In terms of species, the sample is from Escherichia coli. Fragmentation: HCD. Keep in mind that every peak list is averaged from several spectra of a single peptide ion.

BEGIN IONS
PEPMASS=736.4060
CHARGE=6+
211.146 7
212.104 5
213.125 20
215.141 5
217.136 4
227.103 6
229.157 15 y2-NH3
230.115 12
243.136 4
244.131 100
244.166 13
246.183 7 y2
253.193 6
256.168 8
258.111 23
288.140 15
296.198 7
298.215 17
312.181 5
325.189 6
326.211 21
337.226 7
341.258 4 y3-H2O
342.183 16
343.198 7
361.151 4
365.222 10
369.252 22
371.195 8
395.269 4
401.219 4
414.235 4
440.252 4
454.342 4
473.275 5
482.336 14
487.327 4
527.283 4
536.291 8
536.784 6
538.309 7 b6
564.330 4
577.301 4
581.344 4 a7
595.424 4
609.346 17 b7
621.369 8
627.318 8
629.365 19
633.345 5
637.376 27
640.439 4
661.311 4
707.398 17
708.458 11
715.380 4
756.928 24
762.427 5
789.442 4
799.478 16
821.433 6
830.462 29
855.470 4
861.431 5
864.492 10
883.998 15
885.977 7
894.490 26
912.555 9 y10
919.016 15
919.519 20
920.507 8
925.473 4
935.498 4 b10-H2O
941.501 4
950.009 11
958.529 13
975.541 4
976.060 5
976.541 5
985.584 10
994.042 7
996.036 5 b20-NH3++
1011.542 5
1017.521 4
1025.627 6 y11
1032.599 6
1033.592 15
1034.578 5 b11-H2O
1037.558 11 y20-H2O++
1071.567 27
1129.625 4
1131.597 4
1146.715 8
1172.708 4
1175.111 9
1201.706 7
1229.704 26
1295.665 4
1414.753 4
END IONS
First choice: AQLGAPANMVVTVTKPSIDNTNVLINDPRINMLVATGGPAIVK (toss-up, 60%)